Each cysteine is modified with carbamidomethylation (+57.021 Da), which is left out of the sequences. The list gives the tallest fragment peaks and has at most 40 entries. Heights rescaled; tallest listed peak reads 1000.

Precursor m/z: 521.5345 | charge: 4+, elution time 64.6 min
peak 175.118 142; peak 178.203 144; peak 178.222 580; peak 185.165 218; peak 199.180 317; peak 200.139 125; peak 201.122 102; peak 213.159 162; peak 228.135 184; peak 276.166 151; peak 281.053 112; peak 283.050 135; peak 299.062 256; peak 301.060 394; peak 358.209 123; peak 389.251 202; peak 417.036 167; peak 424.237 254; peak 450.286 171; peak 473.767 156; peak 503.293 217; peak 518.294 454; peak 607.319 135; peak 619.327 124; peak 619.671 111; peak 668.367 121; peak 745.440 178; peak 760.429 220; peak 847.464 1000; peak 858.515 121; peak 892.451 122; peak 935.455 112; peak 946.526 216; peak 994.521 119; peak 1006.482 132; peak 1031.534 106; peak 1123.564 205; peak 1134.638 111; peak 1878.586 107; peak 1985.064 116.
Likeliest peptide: LNLEHIATSSAVSK[GG]ELTR 99%
Mods: a diglycine remnant of ubiquitin on K14
Chemical formula: C88H151N27O31
Precursor error: +0.9 ppm
Intensity explained: 41%
Backbone bonds with an ion: 9 of 17
From protein: Vacuolar protein sorting-associated protein 35 (VPS35, Q96QK1)
Residues: 383-400
Observed mass: 2082.109 Da
Order not shown by the fragments: L1-N2, L3-H5, I6-A11
Explained peaks: y1 175.118, a2 200.139, b2 228.135, y2 276.166, y3 389.251, y6²⁺ 424.237, y7²⁺ 473.767, y4 518.294, b5 607.319, y16³⁺ 619.327, y5 760.429, y6 847.464, y7 946.526

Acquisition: The material is from Homo sapiens. Sample conditions: strain: HEK293T; material: cells; genotype: mysterin wild type overexpression; extract: K-ε-GG ubiquitin remnant peptide enrichment. Cleaved with trypsin. Instrument and fragmentation method: Orbitrap Fusion Lumos, HCD.